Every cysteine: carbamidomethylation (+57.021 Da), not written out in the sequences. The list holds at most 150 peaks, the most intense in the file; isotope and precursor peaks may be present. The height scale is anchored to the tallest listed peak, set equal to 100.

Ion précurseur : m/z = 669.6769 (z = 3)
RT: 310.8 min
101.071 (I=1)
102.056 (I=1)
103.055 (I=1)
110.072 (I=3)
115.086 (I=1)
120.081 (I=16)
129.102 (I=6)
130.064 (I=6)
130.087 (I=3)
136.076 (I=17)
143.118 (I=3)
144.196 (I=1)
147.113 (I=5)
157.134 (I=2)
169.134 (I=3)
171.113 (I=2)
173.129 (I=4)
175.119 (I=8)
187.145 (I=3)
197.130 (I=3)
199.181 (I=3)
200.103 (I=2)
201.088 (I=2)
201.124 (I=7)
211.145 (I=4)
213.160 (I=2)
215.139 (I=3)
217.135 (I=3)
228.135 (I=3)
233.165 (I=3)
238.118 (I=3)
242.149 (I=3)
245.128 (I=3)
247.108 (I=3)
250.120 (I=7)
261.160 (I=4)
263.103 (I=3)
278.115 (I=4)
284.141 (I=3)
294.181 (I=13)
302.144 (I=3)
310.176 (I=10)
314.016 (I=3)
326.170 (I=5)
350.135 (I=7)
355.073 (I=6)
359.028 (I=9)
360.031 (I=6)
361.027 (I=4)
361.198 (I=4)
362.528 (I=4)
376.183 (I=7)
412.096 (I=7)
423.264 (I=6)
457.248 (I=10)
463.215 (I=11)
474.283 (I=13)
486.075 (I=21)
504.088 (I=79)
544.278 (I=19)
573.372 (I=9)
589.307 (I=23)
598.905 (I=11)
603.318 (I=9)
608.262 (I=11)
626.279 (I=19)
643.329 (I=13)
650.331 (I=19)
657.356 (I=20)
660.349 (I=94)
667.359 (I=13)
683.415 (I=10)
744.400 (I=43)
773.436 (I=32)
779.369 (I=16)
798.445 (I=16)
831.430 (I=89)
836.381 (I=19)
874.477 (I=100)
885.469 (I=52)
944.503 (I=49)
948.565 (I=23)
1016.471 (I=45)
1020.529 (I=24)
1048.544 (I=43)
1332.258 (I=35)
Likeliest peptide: LPFYEEGPTVTLADLWR
Probability correct: 0.90
Mods: none
Precursor mass error: -3.0 ppm
Bonds covered: 11 of 16
Species: Toxoplasma gondii
Peaks accounted for: [(102.06, "immonium E"), (120.08, "immonium F"), (136.08, "immonium Y"), (175.12, "y1+"), (211.15, "b2+"), (361.20, "y2+"), (457.25, "y3-NH3+"), (474.28, "y3+"), (589.31, "y4+"), (643.33, "y5-NH3+"), (650.33, "b5+"), (660.35, "y5+"), (773.44, "y6+"), (779.37, "b6+"), (836.38, "b7+"), (874.48, "y7+"), (1016.47, "b9-H2O+")]

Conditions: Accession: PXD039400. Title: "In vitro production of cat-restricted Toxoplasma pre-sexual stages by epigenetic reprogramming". The study's record names Homo sapiens and Toxoplasma gondii RH. Sample conditions: strain: RH AP2XII-1 mAID / AP2XI-2 mAID; material: infected human foreskin fibroblast cells; genotype: AP2XII-1 and AP2XI-2 conditional double knockdown (auxin-inducible degron); treatment: indole-3-acetic acid (AP2 depletion); time: 48 h; medium: DMEM with 10% fetal bovine serum. Digestion of the proteins employed trypsin. Acquired on Q Exactive HF.